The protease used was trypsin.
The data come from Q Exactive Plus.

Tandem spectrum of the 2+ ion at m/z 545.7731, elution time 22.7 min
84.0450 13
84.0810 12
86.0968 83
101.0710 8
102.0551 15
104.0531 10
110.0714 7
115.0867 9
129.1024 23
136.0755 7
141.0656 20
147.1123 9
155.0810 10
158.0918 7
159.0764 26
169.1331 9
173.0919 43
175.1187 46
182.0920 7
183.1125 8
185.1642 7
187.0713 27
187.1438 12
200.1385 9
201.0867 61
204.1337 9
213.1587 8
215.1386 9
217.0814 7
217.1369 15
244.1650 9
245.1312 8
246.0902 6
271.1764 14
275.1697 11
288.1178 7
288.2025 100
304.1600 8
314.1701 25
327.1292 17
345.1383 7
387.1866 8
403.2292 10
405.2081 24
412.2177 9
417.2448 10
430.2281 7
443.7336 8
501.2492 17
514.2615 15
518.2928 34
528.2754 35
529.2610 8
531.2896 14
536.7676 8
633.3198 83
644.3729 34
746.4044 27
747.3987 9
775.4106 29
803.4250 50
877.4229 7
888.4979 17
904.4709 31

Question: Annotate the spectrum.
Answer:
84.0450 → immonium E-H2O
86.0968 → immonium L/I
102.0551 → immonium E
158.0918 → y1-NH3
159.0764 → a2
175.1187 → y1
187.0713 → b2
187.1438 → internal LT-CO
215.1386 → internal LT
217.0814 → internal DT
288.1178 → b3
304.1600 → y2
327.1292 → b4-H2O
345.1383 → b4
387.1866 → internal DTGL
405.2081 → y3
443.7336 → y8-H2O++
501.2492 → y9-H2O++
518.2928 → y4
536.7676 → precursor-H2O++
633.3198 → y5
746.4044 → y6
803.4250 → y7
904.4709 → y8

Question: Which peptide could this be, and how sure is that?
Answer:
1. ADTGLDLTER (confident, 99%)
Probable co-eluting peptide: AELMLQQAGK, 2+, precursor 544.79. Ions: y1 147.1123, b2 201.0867, y2 204.1337, y3 275.1697, b3 314.1701, y4 403.2292, y5 531.2896, y6 644.3729, y7 775.4106, y8 888.4979